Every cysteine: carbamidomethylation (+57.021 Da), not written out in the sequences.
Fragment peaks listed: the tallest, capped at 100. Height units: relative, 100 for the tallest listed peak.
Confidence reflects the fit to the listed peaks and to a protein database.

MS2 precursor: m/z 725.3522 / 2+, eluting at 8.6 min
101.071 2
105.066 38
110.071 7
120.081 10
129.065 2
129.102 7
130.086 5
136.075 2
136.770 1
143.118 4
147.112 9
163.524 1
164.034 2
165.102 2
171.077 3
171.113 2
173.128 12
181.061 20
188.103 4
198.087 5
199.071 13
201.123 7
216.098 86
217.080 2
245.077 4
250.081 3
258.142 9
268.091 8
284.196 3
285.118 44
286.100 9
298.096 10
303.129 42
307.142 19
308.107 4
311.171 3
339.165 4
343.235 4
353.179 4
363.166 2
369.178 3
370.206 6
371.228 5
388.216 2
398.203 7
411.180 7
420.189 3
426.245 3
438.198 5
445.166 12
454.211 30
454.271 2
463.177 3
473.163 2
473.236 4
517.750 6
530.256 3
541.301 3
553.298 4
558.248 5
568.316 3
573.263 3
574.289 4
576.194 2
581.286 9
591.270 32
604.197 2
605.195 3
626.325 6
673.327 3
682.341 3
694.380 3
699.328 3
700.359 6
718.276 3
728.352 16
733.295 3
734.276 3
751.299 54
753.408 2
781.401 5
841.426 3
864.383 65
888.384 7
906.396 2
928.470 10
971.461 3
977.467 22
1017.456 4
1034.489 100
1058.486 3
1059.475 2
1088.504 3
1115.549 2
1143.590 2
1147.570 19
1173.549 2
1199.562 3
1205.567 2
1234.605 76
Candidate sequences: {"SQSLGIICHFCK": "near certain"}
Formula: C62H100N18O18S2
Cleavages seen: 10 of 11
Order not fixed by the main ion series: S1-Q2
Fragment annotation: Imm-Q at 101.071 | Imm-H at 110.071 | Imm-F at 120.081 | y1-H2O at 129.102 | y1-NH3 at 130.086 | internal-LG-CO at 143.118 | y1 at 147.112 | internal-LG at 171.113 | internal-SL-CO at 173.128 | a2 at 188.103 | b2-H2O at 198.087 | b2-NH3 at 199.071 | internal-SL at 201.123 | b2 at 216.098 | internal-SLG at 258.142 | internal-LGI at 284.196 | b3-H2O at 285.118 | b3-NH3 at 286.100 | internal-CH at 298.096 | b3 at 303.129 | y2 at 307.142 | internal-FC at 308.107 | internal-SLGI at 371.228 | b4-H2O at 398.203 | internal-ICH at 411.180 | internal-CHF at 445.166 | y3 at 454.211 | b5 at 473.236 | y8^2 at 517.750 | internal-ICHF at 558.248 | y4-H2O at 573.263 | y9^2 at 574.289 | y4 at 591.270 | internal-CHFC at 605.195 | y11-NH3^2 at 673.327 | y5-NH3 at 734.276 | y5 at 751.299 | b8-H2O at 841.426 | y6 at 864.383 | y7 at 977.467 | y8-NH3 at 1017.456 | y8 at 1034.489 | y9 at 1147.570 | y10 at 1234.605

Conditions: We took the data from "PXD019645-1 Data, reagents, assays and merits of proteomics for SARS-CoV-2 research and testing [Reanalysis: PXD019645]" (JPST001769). Protein digestion was performed with trypsin. Source instrument: Orbitrap Fusion Lumos.